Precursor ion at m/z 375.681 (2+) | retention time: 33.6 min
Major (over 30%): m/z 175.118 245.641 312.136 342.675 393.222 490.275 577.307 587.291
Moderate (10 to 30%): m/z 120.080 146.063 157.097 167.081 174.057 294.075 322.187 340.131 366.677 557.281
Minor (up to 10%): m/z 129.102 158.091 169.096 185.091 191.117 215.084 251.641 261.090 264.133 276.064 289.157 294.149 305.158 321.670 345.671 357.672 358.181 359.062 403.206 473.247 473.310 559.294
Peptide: [Acetyl]-MSPAFR
Match probability: 99%
PTMs: acetylation on the N-terminus | Molecular formula: C33H51N9O9S | Theoretical neutral mass: 749.3530 Da | Intensity explained: 68% | Taxon: Homo sapiens | Stretches of unproven order: none
Explained peaks: imm(F) at 120.080 | a1 at 146.063 | internal-SP-CO at 157.097 | y1-NH3 at 158.091 | internal-SP-H2O at 167.081 | internal-PA at 169.096 | b1 at 174.057 | y1 at 175.118 | internal-SP at 185.091 | y4++ at 245.641 | b2 at 261.090 | y5++ at 289.157 | y2-NH3 at 305.158 | y2 at 322.187 | b3-H2O at 340.131 | p-H2O++ at 366.677 | y3 at 393.222 | y4-NH3 at 473.247 | y4 at 490.275 | y5-H2O at 559.294 | y5 at 577.307

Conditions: Organism of origin: Homo sapiens. Proteins were subjected to digestion with trypsin. Fragmentation by HCD.